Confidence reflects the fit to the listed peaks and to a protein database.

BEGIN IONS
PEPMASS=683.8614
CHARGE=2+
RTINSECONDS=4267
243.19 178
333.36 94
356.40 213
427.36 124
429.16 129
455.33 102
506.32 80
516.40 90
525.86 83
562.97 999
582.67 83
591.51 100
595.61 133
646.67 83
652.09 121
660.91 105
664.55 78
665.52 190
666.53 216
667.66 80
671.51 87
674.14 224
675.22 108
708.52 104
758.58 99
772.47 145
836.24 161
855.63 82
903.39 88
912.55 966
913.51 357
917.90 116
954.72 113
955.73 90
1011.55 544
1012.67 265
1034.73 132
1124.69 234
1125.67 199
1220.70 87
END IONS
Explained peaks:
| m/z | ion |
|---|---|
| 243.19 | b(2)+ |
| 333.36 | y(2)+ |
| 356.40 | b(3)+ |
| 427.36 | a(4)+ |
| 455.33 | b(4)+ |
| 506.32 | y(8)++ |
| 562.97 | y(9)++ |
| 708.52 | y(5)+ |
| 855.63 | y(6)+ |
| 912.55 | y(7)+ |
| 913.51 | y(7)+ 13C |
| 1011.55 | y(8)+ |
| 1012.67 | y(8)+ 13C |
| 1034.73 | b(9)+ |
| 1124.69 | y(9)+ |
| 1125.67 | y(9)+ 13C |
| 1220.70 | b(10)+ |
Sequences that fit:
  LELVGM(ox)DFIWK | 90%
Mods: oxidation on M6
Mass error: +5.8 ppm
Explained intensity: 64%
Cleavages seen: 7 of 10
Protein: Ubiquitin carboxyl-terminal hydrolase 24 (Usp24, B1AY13)
Residues: 815-825
Protein's organism: Mus musculus
Residues the ladder does not order: L1-E2, D7-I9

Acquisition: The analysed material came from Mus musculus. The sample: run type: fraction series; material: brain; extract: whole proteome, in-gel tryptic digest; fraction: 2. The peptides result from digestion with trypsin. Measured on LTQ Orbitrap (CID). Fragments were measured at unit resolution, so match them within 0.5 m/z.